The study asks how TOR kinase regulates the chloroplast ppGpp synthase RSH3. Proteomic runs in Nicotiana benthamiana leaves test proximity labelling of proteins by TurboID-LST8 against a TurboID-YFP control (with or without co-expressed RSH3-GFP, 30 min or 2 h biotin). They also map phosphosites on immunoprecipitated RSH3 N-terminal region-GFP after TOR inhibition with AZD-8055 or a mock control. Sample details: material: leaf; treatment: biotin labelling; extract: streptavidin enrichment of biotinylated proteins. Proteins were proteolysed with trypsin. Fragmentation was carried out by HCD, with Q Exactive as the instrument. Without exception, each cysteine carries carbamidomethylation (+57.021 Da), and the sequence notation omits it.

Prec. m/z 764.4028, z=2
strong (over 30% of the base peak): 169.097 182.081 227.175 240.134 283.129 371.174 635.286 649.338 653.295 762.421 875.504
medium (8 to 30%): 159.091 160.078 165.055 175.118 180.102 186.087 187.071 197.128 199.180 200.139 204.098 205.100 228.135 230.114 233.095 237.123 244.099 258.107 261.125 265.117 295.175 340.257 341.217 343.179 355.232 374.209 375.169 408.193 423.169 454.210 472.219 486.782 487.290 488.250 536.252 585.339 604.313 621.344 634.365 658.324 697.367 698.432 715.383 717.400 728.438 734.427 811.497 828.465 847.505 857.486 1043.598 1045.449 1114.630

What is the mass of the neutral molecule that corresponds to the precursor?
1526.791 Da; that is (m/z − 1.00728) times 2.

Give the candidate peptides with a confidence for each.
IILM(ox)FGAIPAAMTY (0.99)

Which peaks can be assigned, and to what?
b(7) (762.421), y(2) (283.129), b(8) (875.504), PAA internal (240.134), y(1) (182.081), y(6) (653.295), y(6)-H2O (635.286), b(2) (227.175), PAAM internal (371.174), PAAMT internal (472.219), a(2) (199.180), ILM(ox) internal (374.209), b(4) (487.290), y(2)-H2O (265.117), b(11) (1114.630), b(10) (1043.598), M(ox)FGA internal (423.169), a(8) (847.505), a(7) (734.427), b(3) (340.257), AAMT internal (375.169), b(5) (634.365), LM(ox)F internal (408.193)